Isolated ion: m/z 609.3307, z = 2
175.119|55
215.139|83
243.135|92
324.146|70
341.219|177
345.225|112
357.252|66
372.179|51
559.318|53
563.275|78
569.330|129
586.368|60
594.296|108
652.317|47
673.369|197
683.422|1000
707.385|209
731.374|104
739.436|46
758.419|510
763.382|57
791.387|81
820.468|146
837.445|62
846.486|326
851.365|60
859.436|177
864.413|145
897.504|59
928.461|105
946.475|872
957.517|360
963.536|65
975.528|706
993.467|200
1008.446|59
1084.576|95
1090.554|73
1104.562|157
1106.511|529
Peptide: LEEYPGQLLR
Conf.: firm
Other candidates: none found
Mods: none
Molecular formula: C55H88N14O17
Theoretical neutral mass: 1216.6452 Da
Precursor mass error: +1.4 ppm
Share of listed intensity explained: 38%
Bonds covered: 6 of 9
From protein: Heat shock protein HSLV, putative (BN1205_019710, B9Q6F6)
Protein's organism: Toxoplasma gondii
Neutral mass: 1216.647 Da
Ion assignments:
175.119 → y1+
215.139 → a2+
243.135 → b2+
372.179 → b3+
586.368 → y5+
683.422 → y6+
846.486 → y7+
957.517 → y8-H2O+
975.528 → y8+
1104.562 → y9+

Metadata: Organisms in this study: Homo sapiens and Toxoplasma gondii RH. The sample: strain: RH AP2XII-1 mAID / AP2XI-2 mAID; material: infected human foreskin fibroblast cells; genotype: AP2XII-1 and AP2XI-2 conditional double knockdown (auxin-inducible degron); treatment: indole-3-acetic acid (AP2 depletion); time: 48 h; medium: DMEM with 10% fetal bovine serum. Proteolysis was carried out with trypsin. Data were collected on Q Exactive HF.